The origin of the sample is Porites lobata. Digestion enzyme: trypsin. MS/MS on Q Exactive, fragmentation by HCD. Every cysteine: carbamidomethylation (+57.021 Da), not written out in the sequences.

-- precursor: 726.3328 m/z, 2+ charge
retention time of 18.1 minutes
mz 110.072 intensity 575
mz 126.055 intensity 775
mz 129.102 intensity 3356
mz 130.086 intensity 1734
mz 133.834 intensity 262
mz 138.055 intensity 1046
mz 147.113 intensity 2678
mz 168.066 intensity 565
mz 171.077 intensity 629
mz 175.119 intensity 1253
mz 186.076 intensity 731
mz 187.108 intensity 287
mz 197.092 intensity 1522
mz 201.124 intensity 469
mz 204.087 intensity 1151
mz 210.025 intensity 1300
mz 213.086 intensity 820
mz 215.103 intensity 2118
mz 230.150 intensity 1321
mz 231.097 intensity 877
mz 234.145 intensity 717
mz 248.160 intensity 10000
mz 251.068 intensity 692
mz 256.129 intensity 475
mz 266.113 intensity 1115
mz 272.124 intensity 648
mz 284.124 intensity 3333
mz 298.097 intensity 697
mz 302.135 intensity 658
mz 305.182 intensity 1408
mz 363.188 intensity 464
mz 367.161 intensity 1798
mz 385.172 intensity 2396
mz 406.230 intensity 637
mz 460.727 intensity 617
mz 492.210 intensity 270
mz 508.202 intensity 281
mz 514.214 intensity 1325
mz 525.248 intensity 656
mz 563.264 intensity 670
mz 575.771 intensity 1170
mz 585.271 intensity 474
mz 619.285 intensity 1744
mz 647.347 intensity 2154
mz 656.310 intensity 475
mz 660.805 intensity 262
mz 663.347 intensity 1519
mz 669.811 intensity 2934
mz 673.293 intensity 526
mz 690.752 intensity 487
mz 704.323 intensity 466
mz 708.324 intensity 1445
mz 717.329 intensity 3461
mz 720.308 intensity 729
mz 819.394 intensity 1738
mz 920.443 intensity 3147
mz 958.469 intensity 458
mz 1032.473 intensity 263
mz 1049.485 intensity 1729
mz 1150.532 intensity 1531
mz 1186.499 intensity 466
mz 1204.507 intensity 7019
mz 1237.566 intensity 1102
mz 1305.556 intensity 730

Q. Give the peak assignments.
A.
147.113	y1 +K
248.160	y2 +T
363.188	y3 +D
647.347	y5 +RQ
819.394	y7 +GD
920.443	y8 +T
460.727	y8++
1049.485	y9 +E
525.248	y9++
1150.532	y10 +T
575.771	y10++
1237.566	y11 +S
619.285	y11++
669.811	y12++ +T
215.103	b2 +[+42.0106]-AT
302.135	b3 +S
1204.507	b11
1305.556	b12 +T
129.102	y1-H2O
130.086	y1-NH3
230.150	y2-H2O
660.805	y12-H2O++
197.092	b2-H2O
284.124	b3-H2O
385.172	b4-H2O
514.214	b5-H2O
1186.499	b11-H2O
187.108	a2
717.329	prec-H2O++
213.086	int. TE-H2O
231.097	int. TE

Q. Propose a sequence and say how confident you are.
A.
#1 [+42.0106]-ATSTETGDRQDTK (0.99)

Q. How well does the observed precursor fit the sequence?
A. Against the calculated m/z of 726.3341, the error is -1.7 ppm.